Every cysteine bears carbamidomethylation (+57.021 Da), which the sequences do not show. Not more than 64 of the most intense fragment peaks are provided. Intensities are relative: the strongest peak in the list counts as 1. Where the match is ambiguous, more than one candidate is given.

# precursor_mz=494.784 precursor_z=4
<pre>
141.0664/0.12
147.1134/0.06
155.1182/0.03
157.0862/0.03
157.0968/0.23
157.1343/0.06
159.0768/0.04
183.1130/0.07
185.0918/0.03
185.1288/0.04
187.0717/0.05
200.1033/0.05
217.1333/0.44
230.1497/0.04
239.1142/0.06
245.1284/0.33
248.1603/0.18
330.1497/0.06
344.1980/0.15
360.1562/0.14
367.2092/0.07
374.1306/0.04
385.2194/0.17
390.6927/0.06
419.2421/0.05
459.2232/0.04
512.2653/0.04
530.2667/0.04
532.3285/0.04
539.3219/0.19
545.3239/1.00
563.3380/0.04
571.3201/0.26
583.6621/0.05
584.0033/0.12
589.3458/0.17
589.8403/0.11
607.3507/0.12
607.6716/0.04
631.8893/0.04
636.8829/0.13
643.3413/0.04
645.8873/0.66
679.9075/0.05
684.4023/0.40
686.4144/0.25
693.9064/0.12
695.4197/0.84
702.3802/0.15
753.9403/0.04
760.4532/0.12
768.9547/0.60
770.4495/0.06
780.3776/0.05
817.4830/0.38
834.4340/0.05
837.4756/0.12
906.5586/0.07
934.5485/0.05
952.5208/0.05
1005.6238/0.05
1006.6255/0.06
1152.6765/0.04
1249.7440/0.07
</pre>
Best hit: [Carbamyl]-IADPFVLSRHILSVHTK (near certain)
Modifications: carbamylation on the N-terminus | Calculated mass: 1975.1003 Da | Observed mass: 1975.107 Da
Ions assigned:
y1: 147.1134
y2: 248.1603
y3: 385.2194
y5: 571.3201
y6: 684.4023
y8: 934.5485
y10++: 589.3458
y11++: 645.8873
y12++: 695.4197
y13++: 768.9547
y14++: 817.4830
y14+++: 545.3239
y15+++: 583.6621
y16+++: 607.3507
b1: 157.0968
y2-H2O: 230.1497
y3-H2O: 367.2092
y11-H2O++: 636.8829
y12-H2O++: 686.4144
internal AD-CO: 159.0768
internal AD: 187.0717
internal PF-CO: 217.1333
internal HT: 239.1142
internal PF: 245.1284
internal PFV: 344.1980
internal DPF: 360.1562
internal DPFV: 459.2232

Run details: The sample material stems from Homo sapiens. Sample conditions: strain: U2OS; treatment: hydroxyurea; time: 2 h; extract: His10-SUMO-2 conjugate purification (denaturing). The digest was prepared with trypsin. Ion dissociation was performed by HCD.